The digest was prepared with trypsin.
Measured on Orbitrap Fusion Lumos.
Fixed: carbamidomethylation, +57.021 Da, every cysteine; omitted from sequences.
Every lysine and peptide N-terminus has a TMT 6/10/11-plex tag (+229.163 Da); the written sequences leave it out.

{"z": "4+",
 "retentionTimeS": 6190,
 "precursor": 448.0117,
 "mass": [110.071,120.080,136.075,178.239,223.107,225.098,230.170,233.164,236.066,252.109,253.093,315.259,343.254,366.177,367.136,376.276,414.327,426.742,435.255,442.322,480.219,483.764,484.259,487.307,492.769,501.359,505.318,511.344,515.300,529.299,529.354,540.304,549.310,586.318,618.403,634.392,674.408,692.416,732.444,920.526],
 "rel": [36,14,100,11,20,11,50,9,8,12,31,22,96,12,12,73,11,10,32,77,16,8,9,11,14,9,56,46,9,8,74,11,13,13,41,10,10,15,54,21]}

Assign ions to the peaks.
136.075 -> imm Y | 343.254 -> b1 | 442.322 -> b2 | 529.354 -> b3 | 376.276 -> y1 | 505.318 -> y2 | 732.444 -> y4 | 230.170 -> cleaved tag | 511.344 -> b3-H2O | 618.403 -> y3 | 110.071 -> imm H | 435.255 -> y5++ | 253.093 -> int. DH | 315.259 -> a1 | 920.526 -> b6 | 480.219 -> int. LDHN | 692.416 -> b4 | 492.769 -> y6++ | 549.310 -> y7++ | 586.318 -> b8++ | 367.136 -> int. DHN | 366.177 -> int. LDH | 252.109 -> int. HN | 414.327 -> a2 | 540.304 -> y7-H2O++ | 225.098 -> int. DH-CO | 487.307 -> y2-H2O | 674.408 -> b4-H2O | 426.742 -> y5-NH3++ | 484.259 -> y6-NH3++ | 501.359 -> a3 | 529.299 -> b7++ | 483.764 -> y6-H2O++

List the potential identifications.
{"LVSYLDHNLEK": 0.99}

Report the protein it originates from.
Prosaposin (PSAP, A0ABI7YHN0), residues 462 to 472.